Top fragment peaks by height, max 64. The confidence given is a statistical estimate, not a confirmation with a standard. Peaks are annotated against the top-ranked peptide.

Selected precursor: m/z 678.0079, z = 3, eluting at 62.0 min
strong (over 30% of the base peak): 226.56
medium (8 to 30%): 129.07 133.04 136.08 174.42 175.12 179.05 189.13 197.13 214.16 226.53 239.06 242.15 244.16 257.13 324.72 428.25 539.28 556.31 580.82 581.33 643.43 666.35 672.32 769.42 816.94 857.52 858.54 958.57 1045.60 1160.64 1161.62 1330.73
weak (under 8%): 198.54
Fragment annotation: 133.04: immonium C(cam) | 175.12: y1 | 214.16: a2 | 242.15: b2 | 580.82: y10^2 | 643.43: y5 | 857.52: y7 | 958.57: y8 | 1045.60: y9 | 1160.64: y10 | 1330.73: y12
Plausible peptides:
  QIC(cam)DNAGLDSTDVLNKLR 45%
  QIC(cam)DNAGIDSTDVLNKLR 45%
Precursor neutral mass: 2031.002 Da

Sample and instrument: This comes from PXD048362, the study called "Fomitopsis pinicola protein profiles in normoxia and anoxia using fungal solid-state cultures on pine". Organism(s): Fomitopsis pinicola. The protease used was trypsin. Mass spectrometer: Orbitrap Exploris 480.